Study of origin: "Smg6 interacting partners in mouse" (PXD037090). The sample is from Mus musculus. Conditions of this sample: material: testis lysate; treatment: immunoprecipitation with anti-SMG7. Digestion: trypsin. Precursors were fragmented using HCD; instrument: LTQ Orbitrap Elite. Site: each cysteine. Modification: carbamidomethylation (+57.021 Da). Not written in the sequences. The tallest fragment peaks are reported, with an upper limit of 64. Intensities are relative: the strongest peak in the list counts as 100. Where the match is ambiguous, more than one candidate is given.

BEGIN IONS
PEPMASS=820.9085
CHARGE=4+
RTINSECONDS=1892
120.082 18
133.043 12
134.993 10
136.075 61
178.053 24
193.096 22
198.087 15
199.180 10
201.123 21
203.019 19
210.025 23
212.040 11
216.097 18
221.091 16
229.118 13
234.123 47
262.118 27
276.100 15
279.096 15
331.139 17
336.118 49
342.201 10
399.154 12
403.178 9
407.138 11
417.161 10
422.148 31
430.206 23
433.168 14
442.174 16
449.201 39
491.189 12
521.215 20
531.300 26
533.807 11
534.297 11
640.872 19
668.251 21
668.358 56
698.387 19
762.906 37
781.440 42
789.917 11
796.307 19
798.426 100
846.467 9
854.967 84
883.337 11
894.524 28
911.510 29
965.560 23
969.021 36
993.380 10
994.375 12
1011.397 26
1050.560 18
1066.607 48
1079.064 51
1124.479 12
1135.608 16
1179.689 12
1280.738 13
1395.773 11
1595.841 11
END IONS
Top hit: NFCVM(+15.99)QSQIGYDILAEDTITALLHNNRK (confidence 0.99)
Modifications: oxidation on M5
Elemental formula: C141H226N40O46S2
Theoretical neutral mass: 3279.6016 Da
Precursor mass error: +1.0 ppm
Source protein: Inositol 1,4,5-trisphosphate-gated calcium channel ITPR2 (Itpr2, Q9Z329)
Protein positions: 577-604
Matched peaks:
mz,ion
531.300,y4
668.358,y5
781.440,y6
894.524,y7
965.560,y8
1066.607,y9
533.807,y9++
1179.689,y10
1280.738,y11
640.872,y11++
1395.773,y12
698.387,y12++
762.906,y13++
1595.841,y14
798.426,y14++
854.967,y15++
911.510,y16++
969.021,y17++
1050.560,y18++
1079.064,y19++
1135.608,y20++
262.118,b2
422.148,b3
521.215,b4
668.251,b5
796.307,b6
883.337,b7
1011.397,b8
1124.479,b9
789.917,y14-NH3++
993.380,b8-H2O
994.375,b8-NH3
234.123,a2
193.096,internal GY-CO
198.087,internal QS-H2O
201.123,internal DI-CO
216.097,internal QS
221.091,internal GY
229.118,internal DI
276.100,internal M(+15.99)Q
279.096,internal YD
336.118,internal GYD
342.201,internal DIL
407.138,internal CVM(+15.99)
417.161,internal AEDT
449.201,internal IGYD
491.189,internal M(+15.99)QSQ
120.082,imm F
133.043,imm C(cam)
136.075,imm Y